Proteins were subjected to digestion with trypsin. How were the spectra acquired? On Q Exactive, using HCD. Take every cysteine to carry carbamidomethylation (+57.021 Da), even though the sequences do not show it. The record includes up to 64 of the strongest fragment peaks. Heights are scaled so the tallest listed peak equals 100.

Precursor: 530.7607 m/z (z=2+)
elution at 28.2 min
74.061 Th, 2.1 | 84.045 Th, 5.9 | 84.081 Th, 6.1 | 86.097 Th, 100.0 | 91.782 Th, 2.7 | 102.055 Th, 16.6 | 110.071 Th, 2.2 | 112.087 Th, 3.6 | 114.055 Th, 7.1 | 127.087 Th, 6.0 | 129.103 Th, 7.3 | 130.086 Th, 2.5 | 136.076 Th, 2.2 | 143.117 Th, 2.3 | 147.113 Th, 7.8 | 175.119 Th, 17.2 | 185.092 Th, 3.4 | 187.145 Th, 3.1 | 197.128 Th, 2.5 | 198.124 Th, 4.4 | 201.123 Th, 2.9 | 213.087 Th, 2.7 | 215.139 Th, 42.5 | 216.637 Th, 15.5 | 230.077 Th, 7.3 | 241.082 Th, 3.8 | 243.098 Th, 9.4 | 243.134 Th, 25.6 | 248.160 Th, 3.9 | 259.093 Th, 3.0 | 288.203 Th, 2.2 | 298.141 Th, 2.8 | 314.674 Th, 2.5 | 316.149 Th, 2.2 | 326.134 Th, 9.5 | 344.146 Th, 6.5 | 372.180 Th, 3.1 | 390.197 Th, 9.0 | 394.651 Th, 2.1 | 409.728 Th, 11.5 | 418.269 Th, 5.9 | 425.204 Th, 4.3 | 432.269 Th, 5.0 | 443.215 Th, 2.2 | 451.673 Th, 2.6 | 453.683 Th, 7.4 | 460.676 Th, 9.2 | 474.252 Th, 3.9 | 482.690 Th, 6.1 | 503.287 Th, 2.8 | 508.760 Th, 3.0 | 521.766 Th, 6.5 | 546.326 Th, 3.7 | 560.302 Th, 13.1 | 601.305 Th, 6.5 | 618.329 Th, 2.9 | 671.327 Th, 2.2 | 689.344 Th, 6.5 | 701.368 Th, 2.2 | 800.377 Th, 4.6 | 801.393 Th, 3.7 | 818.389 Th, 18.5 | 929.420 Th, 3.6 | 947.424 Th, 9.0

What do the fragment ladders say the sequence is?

The precursor's neutral mass is 1059.507 Da, given m/z 530.7607 and charge 2+.

For the y series, read from the C-terminus and start from water plus a proton (19.018):
y1 147.113: +128.095 = K
y3 390.197: +243.084 = a gap consistent with D + Q, or E + N, or G + W
y4 503.287: +113.090 = L/I
y5 560.302: +57.015 = G
y6 689.344: +129.042 = E
y7 818.389: +129.045 = E
y8 947.424: +129.035 = E
Whole peptide (MH+) minus the last y ion: 113.09 = L/I

The b ladder begins at 1.007 (a proton) and is read from the N-terminus:
b2 243.134: +242.127 = a gap consistent with E + L/I, or K + N
b3 372.180: +129.046 = E
b ion 671.327: +299.147 = a gap consistent with L/I + W
End of the b ladder to MH+ - H2O: 371.18 = residues left unassigned

Reading, N- to C-terminus: LEEEGL[243.084 Da]K (unresolved stretches are given as masses). I and L are not distinguished.

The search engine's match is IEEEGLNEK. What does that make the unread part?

243.084 = NE (calculated 243.086)
Whole peptide: calculated 1059.508 Da, measured 1059.507.

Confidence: very high, 99%
What each peak is: 147.113 (y1) | 390.197 (y3) | 503.287 (y4) | 560.302 (y5) | 689.344 (y6) | 818.389 (y7) | 947.424 (y8) | 243.134 (b2) | 372.180 (b3) | 671.327 (b6) | 129.103 (y1-H2O) | 130.086 (y1-NH3) | 800.377 (y7-H2O) | 929.420 (y8-H2O) | 215.139 (a2) | 521.766 (parent-H2O++) | 241.082 (int(EE-H2O)) | 259.093 (int(EE)) | 84.045 (imm E-H2O) | 84.081 (imm K-NH3) | 86.097 (imm L/I) | 102.055 (imm E)